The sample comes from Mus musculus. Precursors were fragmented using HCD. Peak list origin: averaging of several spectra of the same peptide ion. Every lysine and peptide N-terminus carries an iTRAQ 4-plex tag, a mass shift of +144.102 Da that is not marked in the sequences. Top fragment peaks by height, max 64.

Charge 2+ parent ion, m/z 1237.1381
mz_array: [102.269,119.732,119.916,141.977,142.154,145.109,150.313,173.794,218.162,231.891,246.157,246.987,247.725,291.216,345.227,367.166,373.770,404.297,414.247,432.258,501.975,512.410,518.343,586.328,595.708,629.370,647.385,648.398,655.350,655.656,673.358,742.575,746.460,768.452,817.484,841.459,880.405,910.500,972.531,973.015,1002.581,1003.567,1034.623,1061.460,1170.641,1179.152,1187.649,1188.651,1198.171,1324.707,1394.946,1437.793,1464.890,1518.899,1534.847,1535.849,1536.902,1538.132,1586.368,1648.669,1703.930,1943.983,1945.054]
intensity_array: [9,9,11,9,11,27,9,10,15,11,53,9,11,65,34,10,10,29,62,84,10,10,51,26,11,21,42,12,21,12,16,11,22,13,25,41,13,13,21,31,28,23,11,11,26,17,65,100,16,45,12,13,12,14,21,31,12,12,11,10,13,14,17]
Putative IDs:
1) TVSPGSVS(+79.97)PIHGQGQAVENLK	95%
Modifications: phosphorylation on S8 | Formula: C98[13C]6H174N29[15N]2O36P | Calculated monoisotopic mass: 2472.2617 Da | Matched intensity: 67% | Backbone bonds with an ion: 16 of 20 | Protein: Intersectin-2 (Itsn2, Q9Z0R6) | Organism: Mus musculus | Order not fixed by the main ion series: P4-G5, V7-S8, G12-Q13, G14-Q15
Assigned peaks:
ion	m/z
y1	291.216
y2	404.297
y3	518.343
y4	647.385
y5	746.460
y6	817.484
y8	1002.581
y10	1187.649
y11	1324.707
y12	1437.793
y13	1534.847
b1	246.157
b2	345.227
b3	432.258
b5	586.328
b6	673.358
y4-H2O	629.370
y18-H3PO4²⁺	972.531
b3-H2O	414.247
b6-H2O	655.350
b8-H3PO4	841.459
b11-H3PO4	1188.651
a1	218.162
intact tag	145.109
y4 M+1	648.398
y13 M+1	1535.849